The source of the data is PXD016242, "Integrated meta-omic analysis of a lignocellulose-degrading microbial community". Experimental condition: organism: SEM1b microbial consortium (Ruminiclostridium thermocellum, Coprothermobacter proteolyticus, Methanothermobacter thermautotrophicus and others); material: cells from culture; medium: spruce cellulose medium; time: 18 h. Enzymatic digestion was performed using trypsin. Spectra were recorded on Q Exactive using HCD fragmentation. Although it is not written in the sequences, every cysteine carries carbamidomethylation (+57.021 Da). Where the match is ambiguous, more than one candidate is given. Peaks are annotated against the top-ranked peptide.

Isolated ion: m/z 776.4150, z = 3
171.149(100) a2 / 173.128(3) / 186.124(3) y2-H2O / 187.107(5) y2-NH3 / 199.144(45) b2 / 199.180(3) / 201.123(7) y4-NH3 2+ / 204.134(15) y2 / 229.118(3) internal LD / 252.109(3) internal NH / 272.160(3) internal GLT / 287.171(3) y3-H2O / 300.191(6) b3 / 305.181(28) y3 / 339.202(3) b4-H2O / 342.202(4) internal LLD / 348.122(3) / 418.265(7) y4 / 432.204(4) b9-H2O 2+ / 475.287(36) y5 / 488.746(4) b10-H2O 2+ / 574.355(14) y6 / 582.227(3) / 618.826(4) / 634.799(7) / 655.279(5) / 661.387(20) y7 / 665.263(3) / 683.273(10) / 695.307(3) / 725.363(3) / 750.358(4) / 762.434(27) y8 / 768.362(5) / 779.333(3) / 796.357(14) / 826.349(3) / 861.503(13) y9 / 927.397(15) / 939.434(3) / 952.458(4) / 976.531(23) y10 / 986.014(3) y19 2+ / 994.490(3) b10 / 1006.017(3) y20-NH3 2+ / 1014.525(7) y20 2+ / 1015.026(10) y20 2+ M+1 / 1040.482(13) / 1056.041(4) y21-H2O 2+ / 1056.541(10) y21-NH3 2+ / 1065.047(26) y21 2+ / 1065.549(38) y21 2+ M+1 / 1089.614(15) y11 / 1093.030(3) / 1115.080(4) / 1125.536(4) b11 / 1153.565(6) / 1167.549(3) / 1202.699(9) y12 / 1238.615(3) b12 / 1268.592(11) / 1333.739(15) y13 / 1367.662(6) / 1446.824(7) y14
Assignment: VVTGGTDNHLMLLDVTSVGLTGK
Match probability: 99%
Modifications: none | Molecular formula: C100H171N27O34S | Monoisotopic mass: 2326.2202 Da | Precursor mass error: +1.3 ppm | Intensity explained: 79% | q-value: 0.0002 | From protein: Serine hydroxymethyltransferase (glyA, B5Y8G6) | Species: Coprothermobacter proteolyticus | Observed mass: 2326.223 Da | Order not fixed by the main ion series: G5-H9, G22-K23